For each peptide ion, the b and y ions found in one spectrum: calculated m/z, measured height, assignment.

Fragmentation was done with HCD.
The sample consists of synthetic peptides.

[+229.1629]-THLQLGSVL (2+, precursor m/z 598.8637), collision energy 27
231.170 10 y2
355.213 41 b4++
375.224 2 y4
411.755 38 b5++
440.266 59 b6++
468.277 9 b2
483.782 100 b7++
488.308 7 y5
533.316 26 b8++
581.361 16 b3
616.366 2 y6
709.419 17 b4
822.503 7 b5
879.525 5 b6
966.557 7 b7

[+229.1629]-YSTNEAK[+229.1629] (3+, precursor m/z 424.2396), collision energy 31
376.276 100 y1
447.313 75 y2
480.266 33 b2
576.355 20 y3
581.313 18 b3
690.398 7 y4
695.356 6 b4

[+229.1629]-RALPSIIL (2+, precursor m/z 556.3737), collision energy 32
132.102 5 y1
245.186 20 y2
334.226 2 b4++
377.742 19 b5++
386.271 1 b1
434.284 79 b6++
457.308 1 b2
490.826 100 b7++
570.393 6 b3
754.477 10 b5
867.561 37 b6
980.645 5 b7

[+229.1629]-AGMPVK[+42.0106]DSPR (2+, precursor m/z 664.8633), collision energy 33
175.119 17 y1
272.172 12 y2
301.207 21 b1
358.229 13 b2
359.204 100 y3
420.732 1 y7++
428.252 3 b6++
474.231 3 y4
489.269 42 b3
529.281 2 b8++
586.322 3 b4
644.336 11 y5
685.390 16 b5
743.405 1 y6
840.457 27 y7
855.496 8 b6
970.523 48 b7
1028.519 13 y9
1057.555 11 b8
1154.608 3 b9

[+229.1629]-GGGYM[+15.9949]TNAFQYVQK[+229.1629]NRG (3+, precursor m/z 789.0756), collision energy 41
232.140 15 y2
287.192 23 b1
344.213 24 b2
346.183 10 y3
401.235 64 b3
564.298 100 b4
611.349 9 y8++
703.441 16 y4
711.333 21 b5
720.401 21 y10++
777.423 58 y11++
831.500 27 y5
930.568 35 y6
1093.632 40 y7
1221.690 28 y8
1368.759 16 y9
1439.796 12 y10

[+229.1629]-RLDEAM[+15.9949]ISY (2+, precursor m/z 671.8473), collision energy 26
182.081 11 y1
269.113 28 y2
372.216 6 b4++
382.197 4 y3
386.271 2 b1
407.735 5 b5++
481.252 62 b6++
529.233 1 y4
537.794 57 b7++
581.310 100 b8++
614.382 22 b3
729.312 2 y6
743.425 6 b4
814.462 6 b5
961.497 17 b6
1074.582 11 b7
1161.614 3 b8